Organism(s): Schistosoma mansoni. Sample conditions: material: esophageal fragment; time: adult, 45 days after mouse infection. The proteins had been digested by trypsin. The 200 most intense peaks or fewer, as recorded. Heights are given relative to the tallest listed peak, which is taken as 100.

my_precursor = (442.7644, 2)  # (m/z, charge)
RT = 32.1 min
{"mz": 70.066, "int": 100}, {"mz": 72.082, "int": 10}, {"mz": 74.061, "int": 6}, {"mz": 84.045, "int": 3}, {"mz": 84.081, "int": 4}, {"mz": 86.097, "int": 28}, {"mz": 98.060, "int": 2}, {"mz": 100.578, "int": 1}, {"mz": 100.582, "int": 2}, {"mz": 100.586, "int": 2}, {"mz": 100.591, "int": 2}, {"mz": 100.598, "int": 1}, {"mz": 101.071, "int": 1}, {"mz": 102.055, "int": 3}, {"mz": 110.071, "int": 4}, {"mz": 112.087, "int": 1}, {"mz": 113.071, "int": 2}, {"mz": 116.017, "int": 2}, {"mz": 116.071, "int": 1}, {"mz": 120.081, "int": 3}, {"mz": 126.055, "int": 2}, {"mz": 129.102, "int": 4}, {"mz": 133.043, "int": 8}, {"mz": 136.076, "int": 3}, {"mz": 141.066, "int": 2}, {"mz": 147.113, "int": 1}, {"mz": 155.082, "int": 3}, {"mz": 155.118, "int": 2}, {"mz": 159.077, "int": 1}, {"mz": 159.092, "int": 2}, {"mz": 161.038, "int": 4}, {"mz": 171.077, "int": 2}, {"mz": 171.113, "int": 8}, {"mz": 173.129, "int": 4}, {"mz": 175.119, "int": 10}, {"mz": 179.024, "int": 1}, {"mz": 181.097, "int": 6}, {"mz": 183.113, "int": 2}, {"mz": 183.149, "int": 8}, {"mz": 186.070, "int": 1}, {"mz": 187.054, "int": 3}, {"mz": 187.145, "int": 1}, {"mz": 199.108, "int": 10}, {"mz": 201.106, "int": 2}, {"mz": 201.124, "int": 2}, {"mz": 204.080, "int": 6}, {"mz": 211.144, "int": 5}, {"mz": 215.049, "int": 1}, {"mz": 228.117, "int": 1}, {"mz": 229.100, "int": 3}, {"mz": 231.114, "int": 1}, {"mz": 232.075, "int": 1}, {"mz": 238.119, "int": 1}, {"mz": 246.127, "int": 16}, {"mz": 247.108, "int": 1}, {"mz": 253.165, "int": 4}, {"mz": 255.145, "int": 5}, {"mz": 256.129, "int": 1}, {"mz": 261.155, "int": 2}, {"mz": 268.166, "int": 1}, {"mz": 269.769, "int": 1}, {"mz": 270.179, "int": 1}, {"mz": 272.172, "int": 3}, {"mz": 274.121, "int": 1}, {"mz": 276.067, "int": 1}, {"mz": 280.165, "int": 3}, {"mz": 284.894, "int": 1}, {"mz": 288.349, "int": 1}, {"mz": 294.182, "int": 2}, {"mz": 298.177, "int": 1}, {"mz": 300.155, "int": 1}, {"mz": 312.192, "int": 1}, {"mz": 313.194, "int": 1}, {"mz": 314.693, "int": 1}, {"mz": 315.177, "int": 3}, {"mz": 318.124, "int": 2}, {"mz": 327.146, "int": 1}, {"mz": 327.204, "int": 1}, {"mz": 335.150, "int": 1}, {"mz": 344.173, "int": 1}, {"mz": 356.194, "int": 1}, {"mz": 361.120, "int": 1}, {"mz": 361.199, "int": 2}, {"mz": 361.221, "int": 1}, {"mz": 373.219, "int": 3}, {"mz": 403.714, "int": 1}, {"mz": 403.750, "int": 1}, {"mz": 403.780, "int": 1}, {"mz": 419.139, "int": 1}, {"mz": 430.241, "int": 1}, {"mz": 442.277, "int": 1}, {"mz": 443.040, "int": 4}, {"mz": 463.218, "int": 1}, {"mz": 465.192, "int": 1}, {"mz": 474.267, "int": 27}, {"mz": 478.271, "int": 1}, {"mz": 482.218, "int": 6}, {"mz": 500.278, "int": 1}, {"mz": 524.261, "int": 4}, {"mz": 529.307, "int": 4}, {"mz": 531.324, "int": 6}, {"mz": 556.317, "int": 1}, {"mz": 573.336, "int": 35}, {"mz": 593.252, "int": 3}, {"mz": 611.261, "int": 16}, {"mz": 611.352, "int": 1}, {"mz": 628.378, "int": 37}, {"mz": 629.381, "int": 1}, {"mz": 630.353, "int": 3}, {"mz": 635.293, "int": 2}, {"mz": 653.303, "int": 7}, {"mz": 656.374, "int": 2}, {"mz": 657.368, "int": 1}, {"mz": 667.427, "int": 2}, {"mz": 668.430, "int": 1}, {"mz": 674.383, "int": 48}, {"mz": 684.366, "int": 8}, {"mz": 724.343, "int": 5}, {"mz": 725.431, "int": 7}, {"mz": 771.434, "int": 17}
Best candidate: LPTVTTPR [almost certain]
Calculated mass: 883.5127 Da
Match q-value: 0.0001
Protein's organism: Schistosoma mansoni
Annotated peaks: P immonium (70.066); y6 (674.383); y5 (573.336); L/I immonium (86.097); y4 (474.267); y7 (771.434); y1 (175.119); int. PT (199.108); V immonium (72.082); int. PT-CO (171.113); a2 (183.149); int. PT-H2O (181.097); T immonium (74.061); b2 (211.144); y2-NH3 (255.145); int. TV-CO (173.129); int. PTV-H2O (280.165); y2 (272.172); y3 (373.219); y6-H2O (656.374); int. TV (201.124); int. TV-H2O (183.113); b3-H2O (294.182); y3-NH3 (356.194); R-NH3 immonium (112.087); b3 (312.192); int. PTV (298.177); int. TTP (300.155); b3 M+1 (313.194)